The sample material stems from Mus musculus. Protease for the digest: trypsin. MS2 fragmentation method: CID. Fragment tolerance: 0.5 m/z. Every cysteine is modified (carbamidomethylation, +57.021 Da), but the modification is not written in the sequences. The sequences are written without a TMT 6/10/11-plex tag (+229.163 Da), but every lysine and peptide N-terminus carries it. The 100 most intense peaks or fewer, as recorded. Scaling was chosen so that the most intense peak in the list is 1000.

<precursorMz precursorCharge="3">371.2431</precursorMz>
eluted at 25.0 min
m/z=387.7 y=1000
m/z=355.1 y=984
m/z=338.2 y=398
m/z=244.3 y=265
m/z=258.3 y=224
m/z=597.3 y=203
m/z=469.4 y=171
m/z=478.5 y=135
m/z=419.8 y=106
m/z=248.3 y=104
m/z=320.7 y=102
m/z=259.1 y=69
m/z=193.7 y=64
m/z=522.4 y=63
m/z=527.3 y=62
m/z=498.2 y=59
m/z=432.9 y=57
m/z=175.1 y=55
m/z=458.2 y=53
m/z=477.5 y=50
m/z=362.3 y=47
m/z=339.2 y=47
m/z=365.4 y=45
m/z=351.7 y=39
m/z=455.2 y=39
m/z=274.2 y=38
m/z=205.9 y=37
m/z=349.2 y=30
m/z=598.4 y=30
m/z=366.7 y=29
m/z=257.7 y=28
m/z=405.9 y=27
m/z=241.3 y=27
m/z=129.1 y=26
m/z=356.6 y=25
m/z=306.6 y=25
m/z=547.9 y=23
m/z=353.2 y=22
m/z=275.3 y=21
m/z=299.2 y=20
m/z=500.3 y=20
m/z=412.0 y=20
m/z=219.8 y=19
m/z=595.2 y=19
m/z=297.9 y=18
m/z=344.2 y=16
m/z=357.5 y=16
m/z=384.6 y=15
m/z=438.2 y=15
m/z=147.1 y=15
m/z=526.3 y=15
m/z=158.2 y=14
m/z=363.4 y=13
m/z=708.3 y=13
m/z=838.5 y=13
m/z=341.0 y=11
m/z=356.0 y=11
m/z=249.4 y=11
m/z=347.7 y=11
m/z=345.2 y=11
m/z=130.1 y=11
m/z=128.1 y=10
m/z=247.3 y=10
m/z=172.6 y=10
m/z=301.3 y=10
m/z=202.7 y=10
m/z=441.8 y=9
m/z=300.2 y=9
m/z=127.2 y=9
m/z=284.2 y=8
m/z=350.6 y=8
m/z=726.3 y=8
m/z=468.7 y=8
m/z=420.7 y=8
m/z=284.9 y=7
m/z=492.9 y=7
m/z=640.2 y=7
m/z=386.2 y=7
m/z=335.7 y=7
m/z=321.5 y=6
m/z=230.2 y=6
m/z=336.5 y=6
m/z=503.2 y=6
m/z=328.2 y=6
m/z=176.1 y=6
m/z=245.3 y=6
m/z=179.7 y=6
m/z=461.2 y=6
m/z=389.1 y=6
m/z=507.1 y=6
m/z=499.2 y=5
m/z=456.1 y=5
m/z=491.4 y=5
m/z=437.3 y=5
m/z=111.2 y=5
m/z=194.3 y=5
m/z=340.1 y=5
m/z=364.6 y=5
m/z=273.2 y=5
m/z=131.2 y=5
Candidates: {"REPLLVR": 0.99}
Mods: only the fixed ones; Chemical formula: C47[13C]4H91N14[15N]O12; Precursor error: -0.1 ppm; Bond coverage: 5 of 6; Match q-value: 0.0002; Measured neutral mass: 1110.707 Da; Residues whose order the peaks leave open: R1-E2
Peak labels: 175.1 y1, 274.2 y2, 387.7 y3, 500.3 y4, 597.3 y5, 299.2 y5²⁺, 258.3 b2²⁺, 419.8 b5²⁺, 469.4 b6²⁺, 498.2 b2-NH3, 499.2 b2-NH3+i, 598.4 y5+i